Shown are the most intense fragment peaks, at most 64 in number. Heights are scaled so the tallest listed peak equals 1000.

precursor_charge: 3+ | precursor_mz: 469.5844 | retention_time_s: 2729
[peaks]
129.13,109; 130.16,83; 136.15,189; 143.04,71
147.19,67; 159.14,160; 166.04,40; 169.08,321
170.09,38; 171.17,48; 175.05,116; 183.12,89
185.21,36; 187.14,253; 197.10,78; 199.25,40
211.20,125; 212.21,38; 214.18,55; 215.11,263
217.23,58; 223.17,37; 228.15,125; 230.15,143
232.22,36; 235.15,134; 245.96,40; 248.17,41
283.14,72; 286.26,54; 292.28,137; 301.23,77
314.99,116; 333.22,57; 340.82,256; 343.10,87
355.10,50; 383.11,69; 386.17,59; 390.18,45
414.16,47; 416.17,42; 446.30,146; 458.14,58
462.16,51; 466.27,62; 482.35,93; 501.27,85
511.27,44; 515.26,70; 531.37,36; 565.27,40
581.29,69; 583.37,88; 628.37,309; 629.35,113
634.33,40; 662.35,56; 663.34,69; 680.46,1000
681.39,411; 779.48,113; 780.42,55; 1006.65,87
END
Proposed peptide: VDADGGLVPHLSAR (very strong, 99%)
Mods: none
Formula: C60H99N19O20
Monoisotopic mass: 1405.7314 Da
Intensity explained: 60%
Backbone bonds with an ion: 12 of 13
Protein match: Peroxynitrite isomerase 2 (MSMEG_5792, A0R4D2)
Stretches of unproven order: V1-D2
Identified fragments: y6 (680.46), y6 isotope (681.39), b7 (628.37), b2 (215.11), y6++ (340.82), a2 (187.14), y4 (446.30), y5++ or y8-H2O+++ (292.28), y2-H2O (228.15), y1 (175.05), b7++ (314.99), b7 isotope (629.35), y7 (779.48), y5 (583.37), y10 (1006.65), b2-H2O (197.10), b6 (515.26), b4-H2O (383.11), y6-NH3 (663.34), b12++ (581.29), b5 (458.14), y3 (333.22), y6-H2O (662.35), y7 isotope (780.42), b3 (286.26), y7++ (390.18), y5-H2O (565.27)

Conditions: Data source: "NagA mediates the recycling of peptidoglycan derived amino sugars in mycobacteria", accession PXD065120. Organism of origin: Mycolicibacterium smegmatis. The sample: material: whole cells; medium: Middlebrook 7H9; time: mid-exponential phase (OD600 0.8); genotype: wild type. Proteolysis was carried out with trypsin. Mass spectrometer: Orbitrap Fusion. MS2 resolution: low (0.5 m/z tolerance).